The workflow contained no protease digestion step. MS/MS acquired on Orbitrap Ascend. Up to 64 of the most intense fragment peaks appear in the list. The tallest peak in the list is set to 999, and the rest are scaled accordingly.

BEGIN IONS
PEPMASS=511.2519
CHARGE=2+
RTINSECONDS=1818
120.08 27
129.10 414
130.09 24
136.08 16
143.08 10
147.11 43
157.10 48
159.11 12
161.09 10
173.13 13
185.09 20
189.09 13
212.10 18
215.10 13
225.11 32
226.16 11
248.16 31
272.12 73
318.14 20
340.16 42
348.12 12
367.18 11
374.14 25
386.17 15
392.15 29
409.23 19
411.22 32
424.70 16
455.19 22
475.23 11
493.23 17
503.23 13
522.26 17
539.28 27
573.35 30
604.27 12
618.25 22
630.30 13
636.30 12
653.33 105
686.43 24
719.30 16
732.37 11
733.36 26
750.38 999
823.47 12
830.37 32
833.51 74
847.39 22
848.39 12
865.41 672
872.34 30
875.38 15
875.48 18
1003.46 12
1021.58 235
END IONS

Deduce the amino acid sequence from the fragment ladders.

The precursor is at m/z 511.2519, its charge is 2+, and its neutral mass is 1020.489 Da.

y series, read from the C-terminus, starting from water plus a proton (19.018):
y1 147.11: +128.09 = K
y2 248.16: +101.05 = T
y3 411.22: +163.06 = Y
y4 539.28: +128.06 = Q
y5 653.33: +114.05 = N
y6 750.38: +97.05 = P
y7 865.41: +115.03 = D
What is left from the last y ion to MH+: 156.09 = possibly R, or G + V

Stepping through the b ions from the N-terminus, beginning from a proton (1.007):
b(n) 157.10: +156.09 = possibly R, or G + V
b(n) 272.12: +115.02 = D
b(n) 875.38: +603.26 = a gap, not read here
Delta mass, final b ion to full peptide (MH+ minus water): 128.11 = K

The steps fix <156.09>DPNQYTK, where a mass stands for residues that they leave open.

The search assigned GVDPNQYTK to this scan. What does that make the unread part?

- GV: calculated 156.090, observed 156.09
Its calculated mass is 1020.488 Da, and the precursor gives 1020.489.

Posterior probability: 99%
Fragment matches: a(2) at 129.10, y(1)-NH3 at 130.09, immonium Y at 136.08, y(1) at 147.11, b(2) at 157.10, PN internal at 212.10, VD internal at 215.10, y(2) at 248.16, b(3) at 272.12, PNQ internal at 340.16, y(6)-NH3(2+) at 367.18, y(3) at 411.22, y(7)-NH3(2+) at 424.70, DPNQ internal at 455.19, PNQY internal at 503.23, y(4)-NH3 at 522.26, y(4) at 539.28, PNQYT internal at 604.27, y(5)-NH3 at 636.30, y(5) at 653.33, y(6)-H2O at 732.37, y(6)-NH3 at 733.36, y(6) at 750.38, y(7)-H2O at 847.39, y(7)-NH3 at 848.39, y(7) at 865.41, b(8) at 875.38
Likely interfering peptide: STFIGRAAAK, charge 2, m/z 511.29; its peaks: b(2) at 189.09, y(6) at 573.35, y(7) at 686.43, y(8) at 833.51, b(9) at 875.48